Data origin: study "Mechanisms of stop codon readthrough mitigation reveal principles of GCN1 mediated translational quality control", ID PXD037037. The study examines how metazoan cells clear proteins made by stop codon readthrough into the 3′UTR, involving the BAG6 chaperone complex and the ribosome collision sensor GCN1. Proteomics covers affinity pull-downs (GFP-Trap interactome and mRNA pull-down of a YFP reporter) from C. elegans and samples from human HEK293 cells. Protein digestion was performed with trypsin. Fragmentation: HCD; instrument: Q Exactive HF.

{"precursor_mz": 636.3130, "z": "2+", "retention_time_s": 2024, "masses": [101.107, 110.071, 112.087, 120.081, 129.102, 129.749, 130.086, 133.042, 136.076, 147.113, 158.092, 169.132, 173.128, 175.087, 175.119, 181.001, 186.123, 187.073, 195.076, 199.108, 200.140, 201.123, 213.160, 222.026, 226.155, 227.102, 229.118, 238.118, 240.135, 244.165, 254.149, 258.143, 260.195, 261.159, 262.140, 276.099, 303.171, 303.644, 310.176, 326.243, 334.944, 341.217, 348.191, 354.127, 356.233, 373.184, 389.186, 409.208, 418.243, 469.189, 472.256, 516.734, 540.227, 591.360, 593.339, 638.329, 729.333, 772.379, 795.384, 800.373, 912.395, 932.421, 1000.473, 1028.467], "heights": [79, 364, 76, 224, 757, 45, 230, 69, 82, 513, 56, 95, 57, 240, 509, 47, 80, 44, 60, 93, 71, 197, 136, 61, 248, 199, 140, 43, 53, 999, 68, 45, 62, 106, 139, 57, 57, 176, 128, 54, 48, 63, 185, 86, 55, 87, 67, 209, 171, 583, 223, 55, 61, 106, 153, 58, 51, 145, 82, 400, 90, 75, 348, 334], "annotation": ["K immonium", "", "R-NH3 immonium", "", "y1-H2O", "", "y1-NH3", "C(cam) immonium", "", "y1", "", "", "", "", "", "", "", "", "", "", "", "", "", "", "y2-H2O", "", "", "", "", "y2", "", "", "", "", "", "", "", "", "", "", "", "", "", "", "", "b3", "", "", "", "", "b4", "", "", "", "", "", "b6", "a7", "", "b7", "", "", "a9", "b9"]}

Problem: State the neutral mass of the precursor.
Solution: Computed: 1270.611 Da. Method: (m/z − 1.00728) × 2.

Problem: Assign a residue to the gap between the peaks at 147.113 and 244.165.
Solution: The distance between the peaks is 97.052, which fits the residue mass of proline (P), 97.053.

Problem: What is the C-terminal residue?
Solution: K, that is, lysine.

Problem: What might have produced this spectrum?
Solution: RSEVPC[Carbamidomethyl]APMPK [99%]